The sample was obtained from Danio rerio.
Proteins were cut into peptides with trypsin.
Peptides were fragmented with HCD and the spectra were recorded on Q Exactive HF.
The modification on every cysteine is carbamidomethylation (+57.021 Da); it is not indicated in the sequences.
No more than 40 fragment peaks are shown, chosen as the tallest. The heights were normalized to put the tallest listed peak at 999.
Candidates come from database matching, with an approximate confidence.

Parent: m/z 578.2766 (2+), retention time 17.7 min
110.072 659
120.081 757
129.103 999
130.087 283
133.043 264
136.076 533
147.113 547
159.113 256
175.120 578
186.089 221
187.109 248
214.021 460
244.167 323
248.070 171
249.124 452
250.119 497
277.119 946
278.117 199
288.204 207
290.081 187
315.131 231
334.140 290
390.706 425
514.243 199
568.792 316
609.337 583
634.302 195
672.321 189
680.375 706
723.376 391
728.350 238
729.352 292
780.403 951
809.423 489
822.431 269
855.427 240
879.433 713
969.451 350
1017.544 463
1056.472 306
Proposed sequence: VSCEAGTYIR
ID confidence: 99%
Elemental formula: C48H78N14O17S; Monoisotopic mass: 1154.5390 Da; Precursor error: -0.3 ppm; Cleavages seen: 7 of 9; Organism: Danio rerio; Observed mass: 1154.539 Da; Termini: one end was not made by the enzyme
Peak identities: 133.043: immonium C(cam) | 136.076: immonium Y | 159.113: a2 | 175.120: y1 | 187.109: b2 | 288.204: y2 | 609.337: y5 | 680.375: y6 | 809.423: y7 | 969.451: y8 | 1056.472: y9